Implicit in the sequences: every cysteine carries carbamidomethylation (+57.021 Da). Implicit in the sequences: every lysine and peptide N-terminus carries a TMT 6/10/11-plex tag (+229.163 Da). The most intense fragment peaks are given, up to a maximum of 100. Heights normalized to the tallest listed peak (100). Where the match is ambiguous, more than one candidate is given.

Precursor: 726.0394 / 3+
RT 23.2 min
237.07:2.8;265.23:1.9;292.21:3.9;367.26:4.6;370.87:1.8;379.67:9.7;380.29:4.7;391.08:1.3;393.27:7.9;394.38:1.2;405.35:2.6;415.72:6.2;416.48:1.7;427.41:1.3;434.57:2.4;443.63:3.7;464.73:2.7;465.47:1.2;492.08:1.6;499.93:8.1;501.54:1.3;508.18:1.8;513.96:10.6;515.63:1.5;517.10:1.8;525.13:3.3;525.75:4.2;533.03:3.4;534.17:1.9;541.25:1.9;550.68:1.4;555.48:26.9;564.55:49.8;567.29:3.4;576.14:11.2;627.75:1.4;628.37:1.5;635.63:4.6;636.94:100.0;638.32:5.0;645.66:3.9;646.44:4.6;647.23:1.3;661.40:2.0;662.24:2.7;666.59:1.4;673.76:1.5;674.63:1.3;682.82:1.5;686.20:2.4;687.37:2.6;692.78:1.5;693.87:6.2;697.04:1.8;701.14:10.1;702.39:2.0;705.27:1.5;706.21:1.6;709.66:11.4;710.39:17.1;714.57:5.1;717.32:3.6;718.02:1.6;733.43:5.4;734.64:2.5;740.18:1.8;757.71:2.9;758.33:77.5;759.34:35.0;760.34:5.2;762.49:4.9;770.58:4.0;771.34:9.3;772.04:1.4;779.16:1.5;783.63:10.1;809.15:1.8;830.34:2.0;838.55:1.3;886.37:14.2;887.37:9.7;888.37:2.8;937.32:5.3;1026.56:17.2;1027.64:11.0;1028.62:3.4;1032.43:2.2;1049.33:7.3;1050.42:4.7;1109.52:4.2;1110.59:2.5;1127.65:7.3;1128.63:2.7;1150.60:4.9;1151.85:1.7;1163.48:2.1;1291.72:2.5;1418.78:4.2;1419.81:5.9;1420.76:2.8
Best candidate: YDQPPPVTYQPQQTER
Chance of being right: 99%
Runners-up: none found
Formula: C94[13C]4H147N24[15N]O31
Theoretical neutral mass: 2175.0799 Da
Matched intensity: 65%
Bonds covered: 9 of 15
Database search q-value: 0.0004
Protein's organism: Homo sapiens
Measured neutral mass: 2175.096 Da
Order not shown by the fragments: D2-Q3, P6-V7, P11-Q13, T14-R16
Ions assigned:
- y6^2+, 379.67
- b1, 393.27
- b1 13C, 394.38
- y3, 405.35
- b7^2+, 513.96
- b8-H2O^2+, 555.48
- b8^2+, 564.55
- y9^2+, 576.14
- b9-H2O^2+, 636.94
- b10-H2O^2+, 701.14
- b10^2+, 709.66
- b4, 733.43
- y6, 758.33
- y6 13C, 759.34
- y13^2+, 771.34
- b5, 830.34
- y7, 886.37
- y7 13C, 887.37
- b7, 1026.56
- b7 13C, 1027.64
- b8, 1127.65
- b8 13C, 1128.63
- y9, 1150.60
- b10, 1418.78

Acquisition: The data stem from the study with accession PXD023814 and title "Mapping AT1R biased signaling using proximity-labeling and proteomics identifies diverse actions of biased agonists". Sample source (organism): Homo sapiens. Protein cleavage by trypsin. Peptides were fragmented with CID. The fragment scans are low resolution (about ±0.5 m/z).